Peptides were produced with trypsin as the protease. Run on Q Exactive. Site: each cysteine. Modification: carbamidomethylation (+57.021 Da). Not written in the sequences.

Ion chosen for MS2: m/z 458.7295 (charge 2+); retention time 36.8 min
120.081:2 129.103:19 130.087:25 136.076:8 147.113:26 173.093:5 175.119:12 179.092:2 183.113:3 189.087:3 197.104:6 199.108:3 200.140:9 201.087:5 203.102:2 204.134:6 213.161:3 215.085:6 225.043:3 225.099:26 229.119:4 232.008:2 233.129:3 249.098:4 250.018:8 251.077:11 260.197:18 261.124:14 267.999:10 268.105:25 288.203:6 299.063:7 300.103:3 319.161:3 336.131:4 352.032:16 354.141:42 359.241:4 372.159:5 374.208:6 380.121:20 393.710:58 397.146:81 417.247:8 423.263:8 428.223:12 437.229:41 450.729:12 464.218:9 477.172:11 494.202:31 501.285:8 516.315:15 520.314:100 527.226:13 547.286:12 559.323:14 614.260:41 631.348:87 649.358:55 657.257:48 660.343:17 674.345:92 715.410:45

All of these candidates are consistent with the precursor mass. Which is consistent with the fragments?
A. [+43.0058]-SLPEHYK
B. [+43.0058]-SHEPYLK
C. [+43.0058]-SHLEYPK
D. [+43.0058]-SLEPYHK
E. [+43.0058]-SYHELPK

It is B, [+43.0058]-SHEPYLK. b and y ions that find a matching peak: 2 for A, 10 for B, 4 for C, 2 for D and 2 for E.

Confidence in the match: good
Peak identities:
  520.314 y4
  631.348 y5-H2O
  397.146 b3
  393.710 y6++
  649.358 y5
  657.257 b5
  494.202 b4
  147.113 y1
  268.105 b2
  130.087 y1-NH3
  129.103 y1-H2O
  260.197 y2
  261.124 int. PY
  527.226 int. HEPY
  136.076 immonium Y
  423.263 y3
  374.208 int. PYL
  233.129 int. PY-CO